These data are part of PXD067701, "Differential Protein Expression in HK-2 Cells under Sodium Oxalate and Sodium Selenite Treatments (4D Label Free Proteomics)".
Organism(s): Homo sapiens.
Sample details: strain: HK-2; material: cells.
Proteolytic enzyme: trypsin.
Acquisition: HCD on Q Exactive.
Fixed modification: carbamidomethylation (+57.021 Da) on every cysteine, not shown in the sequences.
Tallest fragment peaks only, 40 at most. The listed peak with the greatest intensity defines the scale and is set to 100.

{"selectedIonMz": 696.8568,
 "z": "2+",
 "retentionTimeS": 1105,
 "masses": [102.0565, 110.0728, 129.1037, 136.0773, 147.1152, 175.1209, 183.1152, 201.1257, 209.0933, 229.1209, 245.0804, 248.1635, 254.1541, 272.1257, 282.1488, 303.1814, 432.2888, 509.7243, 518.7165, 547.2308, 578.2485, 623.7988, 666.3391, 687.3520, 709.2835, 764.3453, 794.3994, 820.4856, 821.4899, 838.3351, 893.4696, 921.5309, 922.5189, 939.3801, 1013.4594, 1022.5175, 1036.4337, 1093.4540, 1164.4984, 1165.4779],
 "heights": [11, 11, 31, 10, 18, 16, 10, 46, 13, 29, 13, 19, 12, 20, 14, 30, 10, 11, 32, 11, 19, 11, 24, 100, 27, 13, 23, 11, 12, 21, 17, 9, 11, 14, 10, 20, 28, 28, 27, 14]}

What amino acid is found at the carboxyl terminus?
Arginine (R).

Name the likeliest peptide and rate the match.
GVDVEVQGPHEAR
Probability correct: 0.99
Runners-up: -

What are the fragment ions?
102.0565 [immonium E], 110.0728 [immonium H], 129.1037 [a2], 175.1209 [y1], 272.1257 [b3], 666.3391 [y6], 794.3994 [y7], 893.4696 [y8], 1022.5175 [y9]

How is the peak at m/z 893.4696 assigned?
The peak at m/z 893.4696 is y8: the last 8 residues (VQGPHEAR), charge 1+.

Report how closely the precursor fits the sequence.
The computed m/z is 696.8469; the error is therefore +14.1 ppm.